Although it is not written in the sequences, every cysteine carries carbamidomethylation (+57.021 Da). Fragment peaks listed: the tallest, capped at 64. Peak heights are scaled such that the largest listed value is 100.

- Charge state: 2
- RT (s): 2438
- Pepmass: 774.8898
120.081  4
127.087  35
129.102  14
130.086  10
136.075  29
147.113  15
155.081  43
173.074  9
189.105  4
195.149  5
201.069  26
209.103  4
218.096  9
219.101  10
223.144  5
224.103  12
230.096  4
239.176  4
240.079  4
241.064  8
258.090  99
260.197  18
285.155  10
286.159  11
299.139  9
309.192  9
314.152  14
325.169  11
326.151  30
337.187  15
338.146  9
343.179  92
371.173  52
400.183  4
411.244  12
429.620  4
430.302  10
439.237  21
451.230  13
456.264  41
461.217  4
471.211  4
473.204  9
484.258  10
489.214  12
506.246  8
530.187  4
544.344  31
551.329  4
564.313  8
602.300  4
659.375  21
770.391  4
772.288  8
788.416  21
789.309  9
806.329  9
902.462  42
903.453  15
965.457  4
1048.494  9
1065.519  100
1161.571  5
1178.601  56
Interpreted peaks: 1065.519: y9+; 258.090: b2+; 343.179: a3+; 1178.601: y10+; 371.173: b3+; 902.462: y8+; 456.264: a4+; 544.344: y5+; 136.075: imm(Y); 659.375: y6+; 788.416: y7+; 260.197: y2+; 147.113: y1+; 129.102: y1-H2O+; 484.258: b4+; 285.155: internal NGI; 430.302: y4+; 130.086: y1-NH3+; 1048.494: y9-NH3+; 1161.571: y10-NH3+; 230.096: a2+; 240.079: b2-H2O+; 400.183: internal DNGI
Peptide candidates:
1. PCIIYNEDNGIIK - 0.99
Mods: only the fixed ones
Elemental formula: C68H109N17O22S
Precursor error: -0.2 ppm
Explained intensity: 61%
Bonds covered: 10 of 12
Protein match: Large ribosomal subunit protein uL4 (RPL4, P36578)
Location: 207-219
Organism: Homo sapiens
Measured neutral mass: 1547.765 Da

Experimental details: Biological source: Homo sapiens. Fragmentation type: HCD.